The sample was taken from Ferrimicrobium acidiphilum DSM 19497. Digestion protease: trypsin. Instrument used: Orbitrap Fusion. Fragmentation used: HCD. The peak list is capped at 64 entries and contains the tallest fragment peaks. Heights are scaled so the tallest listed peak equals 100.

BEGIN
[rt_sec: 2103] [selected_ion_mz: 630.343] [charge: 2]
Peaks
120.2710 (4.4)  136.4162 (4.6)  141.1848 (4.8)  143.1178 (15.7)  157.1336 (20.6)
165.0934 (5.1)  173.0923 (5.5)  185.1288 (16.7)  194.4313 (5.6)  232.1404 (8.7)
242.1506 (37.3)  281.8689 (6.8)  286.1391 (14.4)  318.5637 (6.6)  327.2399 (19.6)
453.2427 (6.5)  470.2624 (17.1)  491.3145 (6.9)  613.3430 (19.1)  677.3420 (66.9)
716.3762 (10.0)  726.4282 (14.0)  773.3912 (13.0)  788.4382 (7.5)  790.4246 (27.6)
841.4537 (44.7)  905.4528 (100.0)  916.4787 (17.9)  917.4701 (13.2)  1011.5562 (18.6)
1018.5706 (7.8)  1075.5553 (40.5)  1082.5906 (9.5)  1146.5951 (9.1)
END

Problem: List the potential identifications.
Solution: LAGIDLGQM(ox)LGR (prob. 0.99)

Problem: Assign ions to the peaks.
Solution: {"y2": 232.1404, "y6": 677.3420, "y7": 790.4246, "y8": 905.4528, "y10": 1075.5553, "y11": 1146.5951, "b2": 185.1288, "b3": 242.1506, "b5": 470.2624, "y6-CH4SO": 613.3430, "y7-CH4SO": 726.4282, "y8-CH4SO": 841.4537, "y10-CH4SO": 1011.5562, "y11-CH4SO": 1082.5906, "a2": 157.1336, "int. GID": 286.1391}

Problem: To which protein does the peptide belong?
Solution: 4-hydroxy-tetrahydrodipicolinate reductase (dapB, A0A0D8FWD4), residues 39 to 50.